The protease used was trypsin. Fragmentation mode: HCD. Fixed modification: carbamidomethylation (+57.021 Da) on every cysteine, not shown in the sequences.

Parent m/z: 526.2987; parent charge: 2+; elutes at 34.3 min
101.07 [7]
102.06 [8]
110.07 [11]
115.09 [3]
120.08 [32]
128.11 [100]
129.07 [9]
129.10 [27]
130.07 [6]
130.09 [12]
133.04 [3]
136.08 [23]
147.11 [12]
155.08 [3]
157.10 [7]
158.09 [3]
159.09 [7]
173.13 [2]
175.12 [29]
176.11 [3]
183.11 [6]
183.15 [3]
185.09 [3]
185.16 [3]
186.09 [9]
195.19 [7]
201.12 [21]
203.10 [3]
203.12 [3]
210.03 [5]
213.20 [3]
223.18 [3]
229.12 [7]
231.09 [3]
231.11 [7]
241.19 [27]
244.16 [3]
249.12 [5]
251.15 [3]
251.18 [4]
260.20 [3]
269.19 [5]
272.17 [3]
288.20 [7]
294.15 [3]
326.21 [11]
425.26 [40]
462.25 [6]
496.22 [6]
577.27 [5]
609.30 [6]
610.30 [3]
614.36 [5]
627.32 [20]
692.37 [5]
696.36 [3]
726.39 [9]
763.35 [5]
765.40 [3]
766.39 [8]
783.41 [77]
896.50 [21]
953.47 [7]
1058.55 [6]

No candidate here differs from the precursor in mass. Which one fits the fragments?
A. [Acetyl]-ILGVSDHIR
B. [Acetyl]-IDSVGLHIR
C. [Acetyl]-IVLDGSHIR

Chosen: A ([Acetyl]-ILGVSDHIR).

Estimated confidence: almost certain
Identified fragments: H immonium 110.07 | a(1) 128.11 | int. GV-CO 129.10 | int. GV 157.10 | y(1)-NH3 158.09 | y(1) 175.12 | a(2) 241.19 | int. HI 251.15 | b(2)-H2O 251.18 | b(2) 269.19 | y(2) 288.20 | b(3) 326.21 | y(3) 425.26 | y(5)-H2O 609.30 | y(5)-NH3 610.30 | y(5) 627.32 | y(6) 726.39 | y(7)-H2O 765.40 | y(7)-NH3 766.39 | y(7) 783.41 | y(8) 896.50